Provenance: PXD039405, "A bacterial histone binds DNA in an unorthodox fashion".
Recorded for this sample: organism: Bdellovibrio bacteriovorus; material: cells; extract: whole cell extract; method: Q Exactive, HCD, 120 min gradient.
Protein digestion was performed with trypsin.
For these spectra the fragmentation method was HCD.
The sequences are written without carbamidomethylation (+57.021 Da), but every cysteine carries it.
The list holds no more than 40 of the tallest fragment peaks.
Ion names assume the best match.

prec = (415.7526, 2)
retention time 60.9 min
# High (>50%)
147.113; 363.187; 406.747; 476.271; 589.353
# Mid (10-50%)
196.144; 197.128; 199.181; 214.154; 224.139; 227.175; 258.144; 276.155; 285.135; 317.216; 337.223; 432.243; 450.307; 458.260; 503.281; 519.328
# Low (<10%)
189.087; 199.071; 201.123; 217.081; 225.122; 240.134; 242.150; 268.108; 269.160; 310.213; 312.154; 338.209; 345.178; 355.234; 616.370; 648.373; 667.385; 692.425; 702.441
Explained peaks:
y1 +K	147.113
y2 +E	276.155
y3 +S	363.187
y4 +L	476.271
y5 +I	589.353
y6 +L	702.441
b2 +QL	242.150
b3 +I	355.234
y2-18	258.144
y3-18	345.178
y4-18	458.260
b2-18	224.139
b2-17	225.122
b3-18	337.223
b3-17	338.209
b4-18	450.307
a2	214.154
precursor-18(2+)	406.747
internal-SE-28	189.087
internal-SE-18	199.071
internal-LI-28	199.181
internal-LS	201.123
internal-SE	217.081
internal-LI	227.175
Suggested sequence: QLILSEK [98%]
Chemical formula: C37H67N9O12
Precursor error: -0.3 ppm
Matched intensity: 74%
Bond coverage: 6 of 6
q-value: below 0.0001
Observed mass: 829.491 Da
Order not fixed by the main ion series: none